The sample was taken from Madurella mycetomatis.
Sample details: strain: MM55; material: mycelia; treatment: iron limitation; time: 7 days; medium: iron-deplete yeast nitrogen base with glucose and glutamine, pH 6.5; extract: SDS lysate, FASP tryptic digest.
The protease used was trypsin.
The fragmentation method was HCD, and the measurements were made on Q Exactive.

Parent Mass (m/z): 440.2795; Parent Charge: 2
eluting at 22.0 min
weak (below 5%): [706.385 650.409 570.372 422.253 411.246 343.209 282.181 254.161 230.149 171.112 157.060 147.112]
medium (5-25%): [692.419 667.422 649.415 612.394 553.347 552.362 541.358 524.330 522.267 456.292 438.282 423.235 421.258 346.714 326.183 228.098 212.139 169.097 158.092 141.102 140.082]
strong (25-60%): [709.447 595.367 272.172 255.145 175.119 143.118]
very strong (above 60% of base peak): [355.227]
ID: GIPALRPR (0.99)
PTMs: none
Elemental formula: C39H70N14O9
Calculated mass: 878.5450 Da
Precursor error: -0.7 ppm
Share of listed intensity explained: 77%
Backbone bonds with an ion: 5 of 7
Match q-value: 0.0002
Source protein: 60S ribosomal protein L34-B (MMYC01_203312, A0A175W8M3)
Residues: 54-61
Measured neutral mass: 878.544 Da
Peptide ends: one end was not made by the enzyme
Stretches of unproven order: G1-I2, L5-R6
Annotated peaks: 141.10 -> int(PA-CO), 143.12 -> a2, 158.09 -> y1-NH3, 169.10 -> int(PA), 171.11 -> b2, 175.12 -> y1, 254.16 -> y2-H2O, 255.15 -> y2-NH3, 272.17 -> y2, 282.18 -> int(IPA), 346.71 -> y6-NH3(2+), 355.23 -> y6(2+), 411.25 -> y3-NH3, 438.28 -> int(PALR), 524.33 -> y4-NH3, 541.36 -> y4, 595.37 -> y5-NH3, 612.39 -> y5, 692.42 -> y6-NH3, 709.45 -> y6